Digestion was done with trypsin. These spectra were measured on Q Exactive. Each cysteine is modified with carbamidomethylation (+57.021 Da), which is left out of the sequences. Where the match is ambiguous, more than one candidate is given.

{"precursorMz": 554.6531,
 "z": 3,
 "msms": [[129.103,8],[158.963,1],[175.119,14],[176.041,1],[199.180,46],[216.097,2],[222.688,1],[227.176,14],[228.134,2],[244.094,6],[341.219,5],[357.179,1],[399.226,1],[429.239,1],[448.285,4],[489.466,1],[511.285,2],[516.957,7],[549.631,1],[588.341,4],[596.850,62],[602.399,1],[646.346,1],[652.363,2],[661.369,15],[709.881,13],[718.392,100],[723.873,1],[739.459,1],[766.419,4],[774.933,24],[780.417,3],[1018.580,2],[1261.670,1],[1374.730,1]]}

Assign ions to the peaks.
175.119 -> y_1, 602.399 -> y_5, 739.459 -> y_6, 448.285 -> y_7++, 596.850 -> y_10++, 661.369 -> y_11++, 718.392 -> y_12++, 774.933 -> y_13++, 516.957 -> y_13+++, 227.176 -> b_2, 341.219 -> b_3, 588.341 -> y_10-NH3++, 652.363 -> y_11-H2O++, 709.881 -> y_12-NH3++, 766.419 -> y_13-NH3++, 199.180 -> a_2, 216.097 -> int. NE-CO, 228.134 -> int. LN, 244.094 -> int. NE, 357.179 -> int. LNE

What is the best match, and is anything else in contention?
- LLNEPAERHTVVKR | 0.99